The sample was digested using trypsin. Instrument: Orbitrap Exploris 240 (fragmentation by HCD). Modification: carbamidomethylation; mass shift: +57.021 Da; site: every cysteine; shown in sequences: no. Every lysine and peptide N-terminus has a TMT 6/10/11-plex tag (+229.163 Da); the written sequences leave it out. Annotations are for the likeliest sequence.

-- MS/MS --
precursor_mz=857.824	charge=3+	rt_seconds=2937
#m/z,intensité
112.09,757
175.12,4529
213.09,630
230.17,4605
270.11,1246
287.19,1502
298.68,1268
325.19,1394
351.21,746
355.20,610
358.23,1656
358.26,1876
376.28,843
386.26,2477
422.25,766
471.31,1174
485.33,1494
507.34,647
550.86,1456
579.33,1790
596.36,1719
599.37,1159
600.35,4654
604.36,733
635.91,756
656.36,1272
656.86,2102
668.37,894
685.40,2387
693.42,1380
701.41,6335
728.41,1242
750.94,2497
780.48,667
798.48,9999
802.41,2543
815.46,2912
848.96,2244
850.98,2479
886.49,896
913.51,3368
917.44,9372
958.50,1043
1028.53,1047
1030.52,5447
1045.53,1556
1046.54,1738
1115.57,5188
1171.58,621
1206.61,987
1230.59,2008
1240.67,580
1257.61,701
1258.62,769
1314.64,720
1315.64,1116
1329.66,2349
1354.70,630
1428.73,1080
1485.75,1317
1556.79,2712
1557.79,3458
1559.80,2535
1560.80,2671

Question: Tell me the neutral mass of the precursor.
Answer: (m/z − 1.00728) × 3 = 2570.450 Da.

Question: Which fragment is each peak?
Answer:
376.28,y1 +K
604.36,y3 +NN
701.41,y4 +P
351.21,y4++
507.34,b5++
550.86,b6++ +S
635.91,b8++ +VA
693.42,b9++ +D
750.94,b10++ +D
815.46,b11++ +E
850.98,b12++ +A
886.49,b13++ +A
358.26,y1-H2O
230.17,intact tag

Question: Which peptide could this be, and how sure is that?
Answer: EKLIASVADDEAAVPNNK
Match probability: 0.99
Alternatives: none found

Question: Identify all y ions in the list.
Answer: y1, y3 and y4.

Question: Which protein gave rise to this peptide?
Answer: L-lactate dehydrogenase B chain (Ldhb, P16125), residues 6 to 23.

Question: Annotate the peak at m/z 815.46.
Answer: You are looking at b11++ at m/z 815.46, which corresponds to the first 11 residues (EKLIASVADDE), charge 2+.